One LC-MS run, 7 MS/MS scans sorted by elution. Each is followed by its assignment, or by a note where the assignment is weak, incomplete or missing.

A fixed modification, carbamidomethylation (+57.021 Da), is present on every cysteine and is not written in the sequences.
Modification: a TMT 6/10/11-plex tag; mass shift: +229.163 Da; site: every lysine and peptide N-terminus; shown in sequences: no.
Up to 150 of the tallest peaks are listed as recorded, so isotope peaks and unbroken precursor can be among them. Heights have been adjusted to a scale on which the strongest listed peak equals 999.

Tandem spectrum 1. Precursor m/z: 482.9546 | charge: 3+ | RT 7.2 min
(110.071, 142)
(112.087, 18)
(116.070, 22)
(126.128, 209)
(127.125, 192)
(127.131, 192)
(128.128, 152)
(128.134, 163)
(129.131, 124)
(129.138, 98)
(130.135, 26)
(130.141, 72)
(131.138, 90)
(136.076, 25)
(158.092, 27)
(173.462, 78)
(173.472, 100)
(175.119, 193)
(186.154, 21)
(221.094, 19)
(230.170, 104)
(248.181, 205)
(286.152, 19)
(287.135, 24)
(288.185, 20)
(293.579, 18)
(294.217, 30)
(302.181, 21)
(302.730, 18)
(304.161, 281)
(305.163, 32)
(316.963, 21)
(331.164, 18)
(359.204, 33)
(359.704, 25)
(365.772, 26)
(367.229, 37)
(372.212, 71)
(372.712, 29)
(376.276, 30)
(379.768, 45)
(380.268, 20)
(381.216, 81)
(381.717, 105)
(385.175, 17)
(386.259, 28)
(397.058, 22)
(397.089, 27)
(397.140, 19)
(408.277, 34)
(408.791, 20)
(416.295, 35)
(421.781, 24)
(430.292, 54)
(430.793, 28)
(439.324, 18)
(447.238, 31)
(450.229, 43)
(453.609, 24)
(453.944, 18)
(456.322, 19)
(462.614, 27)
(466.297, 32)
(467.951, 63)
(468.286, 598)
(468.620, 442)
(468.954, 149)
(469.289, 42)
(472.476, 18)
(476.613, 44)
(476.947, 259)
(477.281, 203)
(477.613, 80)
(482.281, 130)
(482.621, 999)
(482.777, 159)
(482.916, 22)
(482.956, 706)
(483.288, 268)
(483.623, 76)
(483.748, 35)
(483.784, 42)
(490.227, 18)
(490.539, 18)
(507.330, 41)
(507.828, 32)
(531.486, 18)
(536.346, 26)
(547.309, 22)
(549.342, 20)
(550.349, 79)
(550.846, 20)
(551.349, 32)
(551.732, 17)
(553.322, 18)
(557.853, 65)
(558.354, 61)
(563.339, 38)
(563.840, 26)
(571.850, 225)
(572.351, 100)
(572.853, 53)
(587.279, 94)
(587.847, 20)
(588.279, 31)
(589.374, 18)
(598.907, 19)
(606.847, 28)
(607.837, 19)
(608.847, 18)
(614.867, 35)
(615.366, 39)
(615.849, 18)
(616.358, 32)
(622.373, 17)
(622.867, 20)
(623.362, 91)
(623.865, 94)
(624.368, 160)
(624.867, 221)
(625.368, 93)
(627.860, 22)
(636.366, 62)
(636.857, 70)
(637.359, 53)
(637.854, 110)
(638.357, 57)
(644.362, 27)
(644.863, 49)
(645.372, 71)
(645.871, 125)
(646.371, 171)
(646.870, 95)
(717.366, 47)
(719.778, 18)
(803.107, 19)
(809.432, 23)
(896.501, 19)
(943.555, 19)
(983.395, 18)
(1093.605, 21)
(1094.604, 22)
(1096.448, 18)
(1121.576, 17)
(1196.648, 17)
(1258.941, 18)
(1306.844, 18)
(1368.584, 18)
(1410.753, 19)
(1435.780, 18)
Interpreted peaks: none
Best candidate: no confident match
Measured neutral mass: 1445.842 Da

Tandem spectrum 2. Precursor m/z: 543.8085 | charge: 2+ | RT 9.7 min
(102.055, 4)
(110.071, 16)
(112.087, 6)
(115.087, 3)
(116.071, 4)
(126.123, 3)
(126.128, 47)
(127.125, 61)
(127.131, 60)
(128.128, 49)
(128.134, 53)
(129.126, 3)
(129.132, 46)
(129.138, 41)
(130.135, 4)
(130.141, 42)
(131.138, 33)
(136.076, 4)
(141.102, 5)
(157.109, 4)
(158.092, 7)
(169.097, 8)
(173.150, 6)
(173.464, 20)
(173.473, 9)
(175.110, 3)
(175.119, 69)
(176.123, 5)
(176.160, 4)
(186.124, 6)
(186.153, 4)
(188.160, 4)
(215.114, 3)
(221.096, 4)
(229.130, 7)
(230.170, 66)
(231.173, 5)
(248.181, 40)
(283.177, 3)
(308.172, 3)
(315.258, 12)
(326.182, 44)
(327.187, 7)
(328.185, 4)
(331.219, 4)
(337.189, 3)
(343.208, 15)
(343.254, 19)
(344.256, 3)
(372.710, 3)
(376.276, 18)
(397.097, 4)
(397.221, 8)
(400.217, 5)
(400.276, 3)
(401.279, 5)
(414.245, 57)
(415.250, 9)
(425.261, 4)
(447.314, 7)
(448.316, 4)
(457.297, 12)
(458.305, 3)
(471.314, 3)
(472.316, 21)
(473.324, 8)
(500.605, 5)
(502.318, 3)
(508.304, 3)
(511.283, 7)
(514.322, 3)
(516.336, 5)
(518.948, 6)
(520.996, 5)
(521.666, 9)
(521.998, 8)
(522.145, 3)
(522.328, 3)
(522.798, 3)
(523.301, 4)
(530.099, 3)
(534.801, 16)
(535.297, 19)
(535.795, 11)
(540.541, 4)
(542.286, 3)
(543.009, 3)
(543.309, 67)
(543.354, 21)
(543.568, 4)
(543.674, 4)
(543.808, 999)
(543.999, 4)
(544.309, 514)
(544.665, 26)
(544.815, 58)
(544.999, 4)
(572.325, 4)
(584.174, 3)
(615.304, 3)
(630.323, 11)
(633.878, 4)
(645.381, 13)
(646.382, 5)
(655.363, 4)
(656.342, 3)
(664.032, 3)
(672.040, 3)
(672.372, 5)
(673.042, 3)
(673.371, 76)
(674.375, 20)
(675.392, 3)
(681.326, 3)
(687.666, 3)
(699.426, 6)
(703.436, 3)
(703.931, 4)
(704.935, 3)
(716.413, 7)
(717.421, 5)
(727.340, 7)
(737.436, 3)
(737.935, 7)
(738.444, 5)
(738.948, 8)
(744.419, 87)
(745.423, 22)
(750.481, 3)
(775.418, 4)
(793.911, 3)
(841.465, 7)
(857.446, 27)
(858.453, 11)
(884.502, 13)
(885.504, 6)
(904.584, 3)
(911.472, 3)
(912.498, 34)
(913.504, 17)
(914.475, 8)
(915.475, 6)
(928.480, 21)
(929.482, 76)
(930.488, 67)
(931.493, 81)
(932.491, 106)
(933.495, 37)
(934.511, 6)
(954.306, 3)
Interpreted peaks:
| m/z | ion |
|---|---|
| 102.055 | imm. E |
| 112.087 | imm. R-NH3 |
| 126.123 | tag reporter |
| 126.128 | tag reporter |
| 127.125 | tag reporter |
| 127.131 | tag reporter |
| 128.128 | tag reporter |
| 128.134 | tag reporter |
| 129.126 | tag reporter |
| 129.132 | tag reporter |
| 129.138 | tag reporter |
| 130.135 | tag reporter |
| 130.141 | tag reporter |
| 131.138 | tag reporter |
| 157.109 | y_1-H2O |
| 158.092 | y_1-NH3 |
| 175.119 | y_1 |
| 176.123 | y_1 isotope |
| 229.130 | y_2-NH3 |
| 230.170 | whole tag |
| 231.173 | whole tag isotope |
| 315.258 | a_1 |
| 326.182 | y_3-NH3 |
| 327.187 | y_3-NH3 isotope |
| 343.208 | y_3 |
| 343.254 | b_1 |
| 344.256 | b_1 isotope |
| 397.221 | y_4-NH3 |
| 414.245 | y_4 |
| 415.250 | y_4 isotope |
| 457.297 | b_2 |
| 458.305 | b_2 isotope |
| 516.336 | a_3 |
| 534.801 | parent-H2O^2 |
| 535.297 | parent-NH3^2 |
| 535.795 | parent-NH3^2 isotope |
| 543.808 | parent^2 |
| 544.309 | parent^2 isotope |
| 544.815 | parent^2 2nd isotope |
| 630.323 | y_6 |
| 645.381 | a_4 |
| 646.382 | a_4 isotope |
| 655.363 | b_4-H2O |
| 656.342 | b_4-NH3 |
| 673.371 | b_4 |
| 674.375 | b_4 isotope |
| 727.340 | y_7-NH3 |
| 841.465 | b_6 |
| 884.502 | a_7 |
| 885.504 | a_7 isotope |
| 912.498 | b_7 |
| 913.504 | b_7 isotope |
Best candidate: LNSEAPAR [0.80]
Measured neutral mass: 1085.602 Da

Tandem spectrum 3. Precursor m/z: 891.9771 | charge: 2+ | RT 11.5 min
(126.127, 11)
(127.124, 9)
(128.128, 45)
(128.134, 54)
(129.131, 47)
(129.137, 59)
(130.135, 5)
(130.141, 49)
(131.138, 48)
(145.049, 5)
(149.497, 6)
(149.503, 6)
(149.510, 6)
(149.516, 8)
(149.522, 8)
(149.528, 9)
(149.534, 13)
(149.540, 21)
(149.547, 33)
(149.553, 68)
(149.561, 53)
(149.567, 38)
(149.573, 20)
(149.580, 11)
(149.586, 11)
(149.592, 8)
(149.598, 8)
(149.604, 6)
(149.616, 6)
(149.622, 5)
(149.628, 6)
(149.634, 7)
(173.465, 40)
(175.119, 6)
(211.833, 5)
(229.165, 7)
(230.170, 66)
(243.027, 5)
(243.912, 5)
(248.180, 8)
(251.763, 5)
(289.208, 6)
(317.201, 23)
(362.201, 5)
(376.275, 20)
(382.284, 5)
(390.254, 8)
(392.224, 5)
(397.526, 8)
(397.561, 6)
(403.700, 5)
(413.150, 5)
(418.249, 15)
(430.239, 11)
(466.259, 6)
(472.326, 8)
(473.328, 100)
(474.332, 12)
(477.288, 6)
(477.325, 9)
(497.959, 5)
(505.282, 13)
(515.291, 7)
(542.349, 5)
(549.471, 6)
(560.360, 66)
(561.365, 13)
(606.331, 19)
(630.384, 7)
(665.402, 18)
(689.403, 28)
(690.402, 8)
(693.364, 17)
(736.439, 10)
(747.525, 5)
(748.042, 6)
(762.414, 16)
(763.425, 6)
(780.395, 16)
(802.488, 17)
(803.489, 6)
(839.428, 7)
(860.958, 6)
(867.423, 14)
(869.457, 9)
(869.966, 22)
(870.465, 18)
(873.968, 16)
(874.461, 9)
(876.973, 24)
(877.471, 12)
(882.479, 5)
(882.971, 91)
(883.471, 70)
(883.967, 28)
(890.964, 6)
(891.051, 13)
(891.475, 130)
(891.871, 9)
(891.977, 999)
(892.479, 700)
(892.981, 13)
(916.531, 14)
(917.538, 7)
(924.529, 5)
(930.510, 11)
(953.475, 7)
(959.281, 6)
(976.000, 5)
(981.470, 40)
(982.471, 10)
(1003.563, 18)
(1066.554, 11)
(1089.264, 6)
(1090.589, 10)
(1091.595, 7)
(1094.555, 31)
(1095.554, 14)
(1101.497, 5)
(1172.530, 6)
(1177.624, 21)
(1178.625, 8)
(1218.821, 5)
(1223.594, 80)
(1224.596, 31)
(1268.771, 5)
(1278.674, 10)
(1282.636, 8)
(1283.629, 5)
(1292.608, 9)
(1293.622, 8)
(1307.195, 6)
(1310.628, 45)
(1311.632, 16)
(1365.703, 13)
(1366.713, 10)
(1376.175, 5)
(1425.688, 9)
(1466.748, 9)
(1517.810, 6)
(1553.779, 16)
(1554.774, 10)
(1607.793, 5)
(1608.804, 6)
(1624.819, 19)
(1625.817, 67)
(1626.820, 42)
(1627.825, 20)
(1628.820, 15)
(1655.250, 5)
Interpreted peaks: none
Best candidate: unidentified
Measured neutral mass: 1781.940 Da

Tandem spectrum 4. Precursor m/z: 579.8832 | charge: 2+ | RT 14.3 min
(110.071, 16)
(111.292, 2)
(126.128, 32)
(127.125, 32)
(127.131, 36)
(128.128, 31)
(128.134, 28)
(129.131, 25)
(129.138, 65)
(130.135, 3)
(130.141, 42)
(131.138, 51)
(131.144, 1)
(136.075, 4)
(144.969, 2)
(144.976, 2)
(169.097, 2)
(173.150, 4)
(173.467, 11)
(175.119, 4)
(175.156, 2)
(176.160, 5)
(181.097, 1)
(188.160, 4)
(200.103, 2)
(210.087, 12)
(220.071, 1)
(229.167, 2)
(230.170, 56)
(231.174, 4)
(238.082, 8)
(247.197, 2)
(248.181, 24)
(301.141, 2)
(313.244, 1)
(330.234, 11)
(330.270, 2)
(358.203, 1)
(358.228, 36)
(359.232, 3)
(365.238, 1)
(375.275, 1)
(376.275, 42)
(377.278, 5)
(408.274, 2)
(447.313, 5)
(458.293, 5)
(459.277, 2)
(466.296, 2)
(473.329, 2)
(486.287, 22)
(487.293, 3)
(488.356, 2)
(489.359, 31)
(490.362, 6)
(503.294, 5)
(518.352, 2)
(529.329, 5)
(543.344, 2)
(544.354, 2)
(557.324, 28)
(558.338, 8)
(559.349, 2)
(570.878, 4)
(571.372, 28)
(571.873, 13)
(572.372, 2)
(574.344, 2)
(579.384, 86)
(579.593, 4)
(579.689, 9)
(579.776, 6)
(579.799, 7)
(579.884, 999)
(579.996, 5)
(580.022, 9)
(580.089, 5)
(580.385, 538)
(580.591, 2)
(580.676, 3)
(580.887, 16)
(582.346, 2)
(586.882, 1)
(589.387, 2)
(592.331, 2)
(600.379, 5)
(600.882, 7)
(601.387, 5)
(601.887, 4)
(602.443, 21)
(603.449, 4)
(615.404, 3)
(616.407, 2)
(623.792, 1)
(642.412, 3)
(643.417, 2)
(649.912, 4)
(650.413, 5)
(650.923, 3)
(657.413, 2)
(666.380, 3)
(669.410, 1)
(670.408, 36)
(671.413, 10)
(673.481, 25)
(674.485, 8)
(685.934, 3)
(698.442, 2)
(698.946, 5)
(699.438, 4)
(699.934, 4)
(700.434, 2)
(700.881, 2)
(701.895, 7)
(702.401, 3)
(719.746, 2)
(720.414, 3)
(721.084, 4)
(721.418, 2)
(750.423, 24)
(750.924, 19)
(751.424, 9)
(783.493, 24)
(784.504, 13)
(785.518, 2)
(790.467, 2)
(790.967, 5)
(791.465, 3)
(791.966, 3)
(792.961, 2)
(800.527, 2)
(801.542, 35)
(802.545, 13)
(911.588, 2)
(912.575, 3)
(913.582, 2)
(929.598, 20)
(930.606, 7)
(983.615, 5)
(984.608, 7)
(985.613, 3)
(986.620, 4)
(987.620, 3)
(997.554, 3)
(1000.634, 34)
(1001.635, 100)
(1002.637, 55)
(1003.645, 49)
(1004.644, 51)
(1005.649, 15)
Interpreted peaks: none
Best candidate: no reliable match
Measured neutral mass: 1157.752 Da

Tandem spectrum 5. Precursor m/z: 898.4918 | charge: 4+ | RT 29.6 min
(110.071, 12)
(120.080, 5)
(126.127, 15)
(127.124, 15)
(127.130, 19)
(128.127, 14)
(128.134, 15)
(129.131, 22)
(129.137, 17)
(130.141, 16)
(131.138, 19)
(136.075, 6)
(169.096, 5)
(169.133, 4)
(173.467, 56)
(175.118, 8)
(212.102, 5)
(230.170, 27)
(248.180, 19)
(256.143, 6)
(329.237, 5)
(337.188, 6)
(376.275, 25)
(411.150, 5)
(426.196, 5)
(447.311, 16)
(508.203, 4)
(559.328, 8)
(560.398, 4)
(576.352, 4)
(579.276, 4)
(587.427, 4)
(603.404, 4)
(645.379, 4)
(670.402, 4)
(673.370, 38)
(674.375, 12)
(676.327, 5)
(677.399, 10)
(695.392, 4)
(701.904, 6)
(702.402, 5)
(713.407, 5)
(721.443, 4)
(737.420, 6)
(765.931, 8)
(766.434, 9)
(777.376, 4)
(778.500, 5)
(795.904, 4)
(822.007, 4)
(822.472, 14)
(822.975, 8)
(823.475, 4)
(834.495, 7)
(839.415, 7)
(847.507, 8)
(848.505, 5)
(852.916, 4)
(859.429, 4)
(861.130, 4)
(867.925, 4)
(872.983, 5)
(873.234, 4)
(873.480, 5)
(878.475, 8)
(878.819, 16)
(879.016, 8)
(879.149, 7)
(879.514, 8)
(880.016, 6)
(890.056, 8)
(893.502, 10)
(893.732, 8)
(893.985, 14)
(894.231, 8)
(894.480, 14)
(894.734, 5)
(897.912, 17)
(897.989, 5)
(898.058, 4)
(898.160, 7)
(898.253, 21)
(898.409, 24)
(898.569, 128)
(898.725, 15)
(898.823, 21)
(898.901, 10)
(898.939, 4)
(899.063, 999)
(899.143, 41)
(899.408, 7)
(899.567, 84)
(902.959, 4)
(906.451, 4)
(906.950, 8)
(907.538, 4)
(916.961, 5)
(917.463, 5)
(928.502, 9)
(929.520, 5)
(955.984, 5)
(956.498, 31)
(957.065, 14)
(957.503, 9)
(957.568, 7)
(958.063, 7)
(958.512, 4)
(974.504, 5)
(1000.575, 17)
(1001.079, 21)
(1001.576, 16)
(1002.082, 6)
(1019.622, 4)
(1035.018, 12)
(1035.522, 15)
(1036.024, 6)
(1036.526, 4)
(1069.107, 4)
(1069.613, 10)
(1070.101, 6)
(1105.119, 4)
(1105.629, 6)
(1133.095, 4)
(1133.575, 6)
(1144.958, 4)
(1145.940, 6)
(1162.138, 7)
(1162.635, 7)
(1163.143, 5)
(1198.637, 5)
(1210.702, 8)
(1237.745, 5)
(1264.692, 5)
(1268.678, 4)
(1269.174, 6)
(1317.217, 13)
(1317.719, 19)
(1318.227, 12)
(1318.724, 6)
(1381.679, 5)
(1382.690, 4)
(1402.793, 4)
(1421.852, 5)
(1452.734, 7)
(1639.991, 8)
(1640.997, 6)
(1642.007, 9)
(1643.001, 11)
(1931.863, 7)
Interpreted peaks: none
Best candidate: none found
Measured neutral mass: 3589.938 Da

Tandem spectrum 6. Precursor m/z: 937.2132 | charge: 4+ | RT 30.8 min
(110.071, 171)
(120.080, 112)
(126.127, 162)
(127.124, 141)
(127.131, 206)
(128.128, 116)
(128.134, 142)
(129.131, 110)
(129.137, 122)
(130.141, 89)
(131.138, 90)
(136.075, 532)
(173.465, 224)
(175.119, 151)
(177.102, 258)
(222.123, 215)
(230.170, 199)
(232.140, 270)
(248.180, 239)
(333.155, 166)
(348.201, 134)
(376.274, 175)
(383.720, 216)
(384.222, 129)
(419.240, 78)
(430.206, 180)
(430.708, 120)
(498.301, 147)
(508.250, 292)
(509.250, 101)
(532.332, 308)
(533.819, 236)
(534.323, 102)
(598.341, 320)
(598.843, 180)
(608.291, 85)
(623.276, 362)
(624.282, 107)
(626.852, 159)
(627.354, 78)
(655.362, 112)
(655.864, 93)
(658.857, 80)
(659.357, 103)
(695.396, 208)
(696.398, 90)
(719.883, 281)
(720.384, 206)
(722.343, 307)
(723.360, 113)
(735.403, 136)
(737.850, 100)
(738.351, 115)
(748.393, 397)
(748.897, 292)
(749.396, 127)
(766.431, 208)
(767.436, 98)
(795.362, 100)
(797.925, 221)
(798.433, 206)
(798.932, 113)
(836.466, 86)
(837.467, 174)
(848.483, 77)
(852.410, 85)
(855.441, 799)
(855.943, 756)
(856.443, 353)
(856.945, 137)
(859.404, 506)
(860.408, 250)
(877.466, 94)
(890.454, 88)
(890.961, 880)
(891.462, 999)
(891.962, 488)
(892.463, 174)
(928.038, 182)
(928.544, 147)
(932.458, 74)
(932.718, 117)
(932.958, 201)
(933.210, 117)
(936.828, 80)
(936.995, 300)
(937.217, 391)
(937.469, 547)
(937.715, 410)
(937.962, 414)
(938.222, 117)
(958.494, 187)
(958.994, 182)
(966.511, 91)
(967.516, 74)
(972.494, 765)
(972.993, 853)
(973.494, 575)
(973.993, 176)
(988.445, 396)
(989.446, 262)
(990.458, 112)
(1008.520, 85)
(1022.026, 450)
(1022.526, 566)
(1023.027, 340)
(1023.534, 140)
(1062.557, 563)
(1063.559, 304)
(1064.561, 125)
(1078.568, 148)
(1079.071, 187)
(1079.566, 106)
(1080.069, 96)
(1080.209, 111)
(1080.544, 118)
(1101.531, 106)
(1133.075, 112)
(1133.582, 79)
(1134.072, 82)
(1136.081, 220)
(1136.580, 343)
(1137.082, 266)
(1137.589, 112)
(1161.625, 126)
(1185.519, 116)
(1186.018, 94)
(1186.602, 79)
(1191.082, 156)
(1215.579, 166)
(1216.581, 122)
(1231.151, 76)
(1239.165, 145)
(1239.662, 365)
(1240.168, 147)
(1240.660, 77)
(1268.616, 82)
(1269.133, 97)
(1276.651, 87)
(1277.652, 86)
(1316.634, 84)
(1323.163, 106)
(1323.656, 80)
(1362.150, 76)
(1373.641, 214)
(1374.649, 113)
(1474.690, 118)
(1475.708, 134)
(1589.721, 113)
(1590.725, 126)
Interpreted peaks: none
Best candidate: no reliable match
Measured neutral mass: 3744.824 Da

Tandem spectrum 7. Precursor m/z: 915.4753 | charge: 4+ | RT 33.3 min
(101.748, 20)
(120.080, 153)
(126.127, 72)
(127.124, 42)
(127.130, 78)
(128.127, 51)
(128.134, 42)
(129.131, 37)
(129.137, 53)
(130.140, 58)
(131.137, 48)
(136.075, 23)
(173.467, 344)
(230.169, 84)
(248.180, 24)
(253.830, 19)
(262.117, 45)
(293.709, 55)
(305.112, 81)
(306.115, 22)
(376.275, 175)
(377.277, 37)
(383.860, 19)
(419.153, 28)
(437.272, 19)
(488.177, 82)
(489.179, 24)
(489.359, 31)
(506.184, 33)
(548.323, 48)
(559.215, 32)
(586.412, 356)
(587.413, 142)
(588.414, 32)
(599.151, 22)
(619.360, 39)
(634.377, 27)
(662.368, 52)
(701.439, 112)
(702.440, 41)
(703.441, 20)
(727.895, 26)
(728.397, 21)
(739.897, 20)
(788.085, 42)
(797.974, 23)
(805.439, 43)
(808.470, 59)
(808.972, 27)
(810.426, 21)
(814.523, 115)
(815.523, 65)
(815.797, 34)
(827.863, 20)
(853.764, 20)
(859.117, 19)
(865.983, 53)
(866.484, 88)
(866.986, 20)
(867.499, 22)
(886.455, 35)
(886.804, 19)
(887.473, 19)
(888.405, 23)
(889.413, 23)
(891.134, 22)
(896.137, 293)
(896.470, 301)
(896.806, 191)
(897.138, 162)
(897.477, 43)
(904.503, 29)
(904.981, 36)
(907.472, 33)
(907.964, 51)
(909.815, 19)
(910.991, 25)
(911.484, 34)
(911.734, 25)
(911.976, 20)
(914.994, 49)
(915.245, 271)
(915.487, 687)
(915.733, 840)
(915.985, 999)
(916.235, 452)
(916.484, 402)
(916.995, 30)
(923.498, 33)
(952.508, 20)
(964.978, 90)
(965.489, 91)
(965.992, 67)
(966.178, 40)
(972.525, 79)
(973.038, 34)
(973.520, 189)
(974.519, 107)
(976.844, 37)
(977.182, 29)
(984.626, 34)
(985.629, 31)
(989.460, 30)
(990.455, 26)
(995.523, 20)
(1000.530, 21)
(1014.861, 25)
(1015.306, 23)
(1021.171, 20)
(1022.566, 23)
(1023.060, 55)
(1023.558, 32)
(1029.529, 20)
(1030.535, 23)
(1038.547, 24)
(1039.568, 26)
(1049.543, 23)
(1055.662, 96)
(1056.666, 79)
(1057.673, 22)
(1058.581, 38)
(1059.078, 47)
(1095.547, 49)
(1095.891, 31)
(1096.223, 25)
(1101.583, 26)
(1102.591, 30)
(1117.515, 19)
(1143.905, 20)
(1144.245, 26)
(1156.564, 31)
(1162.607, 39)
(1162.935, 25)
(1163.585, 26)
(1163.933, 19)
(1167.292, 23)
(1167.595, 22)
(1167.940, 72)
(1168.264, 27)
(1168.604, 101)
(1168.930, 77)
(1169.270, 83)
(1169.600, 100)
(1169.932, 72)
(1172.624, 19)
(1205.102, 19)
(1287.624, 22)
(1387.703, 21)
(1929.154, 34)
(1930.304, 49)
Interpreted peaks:
| m/z | ion |
|---|---|
| 120.080 | imm. F |
| 126.127 | tag reporter |
| 127.124 | tag reporter |
| 127.130 | tag reporter |
| 128.127 | tag reporter |
| 128.134 | tag reporter |
| 129.131 | tag reporter |
| 129.137 | tag reporter |
| 130.140 | tag reporter |
| 131.137 | tag reporter |
| 230.169 | whole tag |
| 376.275 | y_1 |
| 377.277 | y_1 isotope |
| 548.323 | y_3 |
| 619.360 | y_4 |
| 634.377 | a_4 |
| 662.368 | b_4 |
| 727.895 | b_11^2 |
| 728.397 | b_11^2 isotope |
| 805.439 | y_5 |
| 808.470 | y_12^2 |
| 808.972 | y_12^2 isotope |
| 865.983 | y_13^2 |
| 866.484 | y_13^2 isotope |
| 866.986 | y_13^2 2nd isotope |
| 887.473 | y_6-NH3 |
| 896.137 | y_21^3 |
| 896.470 | y_21^3 isotope |
| 896.806 | y_21^3 2nd isotope |
| 897.138 | y_21^3 3rd isotope |
| 904.503 | y_6 |
| 907.472 | b_14^2 |
| 915.487 | parent^4 |
| 915.733 | parent^4 isotope |
| 915.985 | parent^4 2nd isotope |
| 916.235 | parent^4 3rd isotope |
| 923.498 | y_14^2 |
| 964.978 | b_15^2 |
| 973.520 | b_7 |
| 974.519 | b_7 isotope |
| 1029.529 | y_16^2 |
Best candidate: GEVFPVDIPDRFPDDDRLITEVVWAGDK [0.90]
Molecular formula: C161[13C]8H258N38[15N]2O50 | From protein: Probable dipeptidyl-aminopeptidase B (CTHT_0073090, G0SHR4) | Measured neutral mass: 3657.872 Da

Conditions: The sample was prepared from Thermochaetoides thermophila. Digestion of the proteins employed trypsin. Acquired on Q Exactive Plus with HCD.